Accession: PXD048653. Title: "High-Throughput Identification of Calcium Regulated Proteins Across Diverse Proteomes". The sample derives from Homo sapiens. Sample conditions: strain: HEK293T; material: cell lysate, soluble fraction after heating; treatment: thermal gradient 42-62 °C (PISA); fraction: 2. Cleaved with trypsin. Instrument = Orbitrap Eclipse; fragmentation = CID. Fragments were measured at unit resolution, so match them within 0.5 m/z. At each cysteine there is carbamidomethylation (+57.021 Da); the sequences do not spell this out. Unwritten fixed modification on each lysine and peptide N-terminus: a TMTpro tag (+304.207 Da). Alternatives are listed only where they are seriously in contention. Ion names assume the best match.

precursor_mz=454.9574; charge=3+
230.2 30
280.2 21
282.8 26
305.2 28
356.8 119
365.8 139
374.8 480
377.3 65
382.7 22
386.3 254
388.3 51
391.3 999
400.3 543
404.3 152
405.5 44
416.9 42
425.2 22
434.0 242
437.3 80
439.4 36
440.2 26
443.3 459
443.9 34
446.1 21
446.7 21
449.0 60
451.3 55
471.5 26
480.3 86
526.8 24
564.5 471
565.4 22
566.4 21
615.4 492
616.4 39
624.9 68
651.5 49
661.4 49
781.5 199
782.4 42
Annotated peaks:
m/z 391.3: b5-H2O^2+
m/z 400.3: b5^2+
m/z 615.4: b3
m/z 374.8: y4^2+
m/z 564.5: y2
m/z 781.5: b5-H2O
m/z 404.3: b1
m/z 365.8: y4-H2O^2+
m/z 356.8: b4^2+
m/z 480.3: y6^2+
m/z 451.3: y1
m/z 651.5: y3
m/z 405.5: b1 isotope
m/z 782.4: b5-H2O isotope
m/z 616.4: b3 isotope
m/z 282.8: y2^2+
m/z 565.4: y2 isotope
Best hit: VPNPSLK, 99%
Mods: only the fixed ones
Monoisotopic mass: 1361.8528 Da
Error: -1.8 ppm
Explained intensity: 70%
Backbone bonds with an ion: 5 of 6
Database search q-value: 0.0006
Stretches of unproven order: P2-N3